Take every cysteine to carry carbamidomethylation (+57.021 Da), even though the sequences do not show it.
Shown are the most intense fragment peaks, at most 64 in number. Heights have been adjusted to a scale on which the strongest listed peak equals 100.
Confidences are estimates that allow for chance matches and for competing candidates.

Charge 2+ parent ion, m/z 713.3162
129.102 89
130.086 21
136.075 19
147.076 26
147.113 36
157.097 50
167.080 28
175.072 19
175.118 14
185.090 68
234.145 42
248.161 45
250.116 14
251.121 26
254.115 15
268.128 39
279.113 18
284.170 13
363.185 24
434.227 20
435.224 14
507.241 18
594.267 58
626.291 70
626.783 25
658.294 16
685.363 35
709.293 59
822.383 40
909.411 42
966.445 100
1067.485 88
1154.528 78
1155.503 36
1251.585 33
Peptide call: SSPSTGSLDSGSESK [99%]
Mods: none | Formula: C55H92N16O28 | Calculated mass: 1424.6267 Da | Error: -6.2 ppm | Share of listed intensity explained: 75% | Species: Rattus norvegicus | Observed mass: 1424.618 Da | Residues whose order the peaks leave open: G11-S12
Assigned peaks:
y1	147.113
y2	234.145
y3	363.185
y5	507.241
y6	594.267
y7	709.293
y8	822.383
y9	909.411
y10	966.445
y11	1067.485
y12	1154.528
y13	1251.585
y13^2	626.291
b2	175.072
y1-18	129.102
y1-17	130.086
b3-18	254.115
a2	147.076
int(SP-28)	157.097
int(SP-18)	167.080
int(SP)	185.090

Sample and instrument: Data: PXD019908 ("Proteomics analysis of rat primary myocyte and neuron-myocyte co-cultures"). The sample originates from Rattus norvegicus. The study asks how sympathetic neurons affect cardiomyocyte network dynamics and conduction, using neonatal rat cardiomyocyte monocultures and sympathetic stellate neuron–cardiomyocyte co-cultures. Label-free proteomics compared co-cultures with myocyte monocultures. Only the co-culture runs are in this set. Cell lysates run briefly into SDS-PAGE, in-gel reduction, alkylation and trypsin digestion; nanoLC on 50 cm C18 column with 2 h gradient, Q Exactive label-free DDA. The enzyme used for digestion was trypsin. The mass spectrometer used for acquisition was Q Exactive.